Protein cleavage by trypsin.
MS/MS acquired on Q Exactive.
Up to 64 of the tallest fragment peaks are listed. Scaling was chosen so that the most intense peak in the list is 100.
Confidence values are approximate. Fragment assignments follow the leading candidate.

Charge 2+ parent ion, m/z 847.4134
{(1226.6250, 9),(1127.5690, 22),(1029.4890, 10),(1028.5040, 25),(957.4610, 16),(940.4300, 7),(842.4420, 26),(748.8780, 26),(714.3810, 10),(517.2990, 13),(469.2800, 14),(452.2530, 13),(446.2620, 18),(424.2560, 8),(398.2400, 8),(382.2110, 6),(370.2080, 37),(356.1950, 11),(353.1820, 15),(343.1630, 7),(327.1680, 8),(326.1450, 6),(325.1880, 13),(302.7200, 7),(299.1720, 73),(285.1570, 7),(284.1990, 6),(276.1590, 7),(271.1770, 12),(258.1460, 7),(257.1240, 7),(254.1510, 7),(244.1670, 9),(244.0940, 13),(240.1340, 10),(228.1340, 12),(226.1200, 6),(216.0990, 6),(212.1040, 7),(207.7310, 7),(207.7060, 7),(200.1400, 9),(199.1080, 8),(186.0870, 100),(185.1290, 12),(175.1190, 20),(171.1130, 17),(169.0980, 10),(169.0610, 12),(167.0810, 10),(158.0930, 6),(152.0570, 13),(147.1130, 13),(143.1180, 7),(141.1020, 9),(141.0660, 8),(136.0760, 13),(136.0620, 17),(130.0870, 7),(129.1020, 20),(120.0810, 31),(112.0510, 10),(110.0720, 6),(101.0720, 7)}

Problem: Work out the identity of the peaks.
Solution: b2 (186.0870), b3 (299.1720), b4 (370.2080), y9-H3PO4 (842.4420), y11-H3PO4 (1028.5040), y12-H3PO4 (1127.5690), y1-H2O (129.1020), y4 (446.2620), internal-AV (171.1130), y10-H3PO4 (957.4610), b4-NH3 (353.1820), b5 (469.2800), internal-ADG (244.0940), y1 (147.1130), b5-NH3 (452.2530), y5 (517.2990), internal-IA (185.1290), b2-NH3 (169.0610), a3 (271.1770), internal-NI (228.1340), y7-H3PO4 (714.3810), y13-H3PO4 (1226.6250), internal-NI-CO (200.1400), internal-NIAV (398.2400), y1-NH3 (130.0870), internal-QAG (257.1240), y2-H2O (258.1460), internal-VADG (343.1630), y9 (940.4300), internal-AV-CO (143.1180), imm(Q) (101.0720), y2 (276.1590), internal-IAV (284.1990), a2 (158.0930)

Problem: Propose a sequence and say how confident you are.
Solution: ANIAVVADGAS[Phospho]QAGLEK
How sure: confident

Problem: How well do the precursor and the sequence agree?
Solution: Referenced to the computed m/z of 847.4115, the error is +2.3 ppm.

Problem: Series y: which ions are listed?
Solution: y1, y2, y4, y5 and y9.